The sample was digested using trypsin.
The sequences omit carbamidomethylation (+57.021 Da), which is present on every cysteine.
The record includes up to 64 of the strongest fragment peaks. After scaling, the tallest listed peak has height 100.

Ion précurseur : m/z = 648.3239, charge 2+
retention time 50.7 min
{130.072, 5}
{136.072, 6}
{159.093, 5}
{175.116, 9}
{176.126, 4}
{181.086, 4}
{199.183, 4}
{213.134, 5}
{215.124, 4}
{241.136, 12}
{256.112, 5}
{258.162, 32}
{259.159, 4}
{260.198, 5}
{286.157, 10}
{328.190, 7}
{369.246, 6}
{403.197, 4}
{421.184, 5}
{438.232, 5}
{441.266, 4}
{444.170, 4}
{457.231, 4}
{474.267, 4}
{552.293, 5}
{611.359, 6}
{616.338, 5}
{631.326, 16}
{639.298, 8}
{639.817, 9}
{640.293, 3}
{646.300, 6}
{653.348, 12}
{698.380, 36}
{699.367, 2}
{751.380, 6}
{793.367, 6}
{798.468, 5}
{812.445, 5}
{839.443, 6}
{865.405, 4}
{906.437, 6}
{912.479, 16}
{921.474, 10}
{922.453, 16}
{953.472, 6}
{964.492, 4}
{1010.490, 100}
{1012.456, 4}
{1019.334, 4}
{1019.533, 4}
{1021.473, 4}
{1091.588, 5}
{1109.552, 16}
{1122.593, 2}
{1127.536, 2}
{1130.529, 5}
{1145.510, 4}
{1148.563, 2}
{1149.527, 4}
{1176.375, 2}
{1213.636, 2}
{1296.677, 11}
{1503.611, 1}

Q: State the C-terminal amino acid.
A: Lysine, symbol K.

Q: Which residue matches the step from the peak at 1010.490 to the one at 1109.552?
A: Subtraction gives 99.062, which matches the residue mass of valine (V) (99.068).

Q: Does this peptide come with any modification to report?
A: No modifications to list.

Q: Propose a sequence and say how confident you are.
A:
- WVGNWTYELK [0.99]

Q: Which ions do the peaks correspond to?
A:
ion	m/z
y2	260.198
y4	552.293
y5	653.348
y6	839.443
y7	953.472
y8	1010.490
y9	1109.552
b2	286.157
b9	1149.527
a2	258.162
p-NH3^2	639.817
immonium W	159.093

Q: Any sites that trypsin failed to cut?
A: Missed cleavages: none.

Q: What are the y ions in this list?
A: y2, y4, y5, y6, y7, y8 and y9.